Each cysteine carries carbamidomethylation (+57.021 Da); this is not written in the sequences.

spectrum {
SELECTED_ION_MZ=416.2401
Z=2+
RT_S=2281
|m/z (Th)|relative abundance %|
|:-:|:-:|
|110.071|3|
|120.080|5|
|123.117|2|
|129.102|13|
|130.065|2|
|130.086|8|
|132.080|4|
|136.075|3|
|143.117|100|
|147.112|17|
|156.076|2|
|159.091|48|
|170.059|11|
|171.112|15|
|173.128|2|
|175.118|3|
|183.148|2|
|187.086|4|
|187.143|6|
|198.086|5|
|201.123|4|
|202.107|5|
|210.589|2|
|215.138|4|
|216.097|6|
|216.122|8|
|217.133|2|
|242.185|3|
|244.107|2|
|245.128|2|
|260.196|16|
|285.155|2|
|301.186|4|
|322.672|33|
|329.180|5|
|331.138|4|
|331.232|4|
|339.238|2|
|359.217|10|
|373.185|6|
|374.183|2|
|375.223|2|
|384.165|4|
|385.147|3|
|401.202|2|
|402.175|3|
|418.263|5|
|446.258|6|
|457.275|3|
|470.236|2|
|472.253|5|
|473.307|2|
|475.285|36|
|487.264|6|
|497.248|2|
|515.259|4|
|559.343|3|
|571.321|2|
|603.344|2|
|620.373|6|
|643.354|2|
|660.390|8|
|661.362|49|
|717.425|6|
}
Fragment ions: 129.102 -> y1-H2O; 130.086 -> y1-NH3; 143.117 -> a2; 147.112 -> y1; 159.091 -> imm. W; 171.112 -> b2; 198.086 -> internal GSA-H2O; 201.123 -> y4-NH3++; 216.097 -> internal GSA; 242.185 -> y2-H2O; 244.107 -> internal WG; 260.196 -> y2; 322.672 -> y6-NH3++; 329.180 -> internal GSAL; 331.138 -> internal WGS; 331.232 -> y3; 402.175 -> internal WGSA; 418.263 -> y4; 457.275 -> y5-H2O; 475.285 -> y5; 643.354 -> y6-H2O; 661.362 -> y6
Matches:
#1 GLWGSALK - near certain, 99%
Chemical formula: C39H62N10O10
Calculated mass: 830.4650 Da
Precursor error: +0.7 ppm
Bonds covered: 6 of 7
Source protein: Betaine--homocysteine S-methyltransferase 1-like isoform X1 (LOC116297504, A0A6P8I1E8)
Location: 326-333
Precursor neutral mass: 830.466 Da
Peptide ends: one end was not made by the enzyme

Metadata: Source organism: Actinia fragacea. Recorded for this sample: extract: SDT buffer protein extract, trypsin digest. Proteins were cut into peptides with trypsin. The mass spectrometer was Q Exactive HF.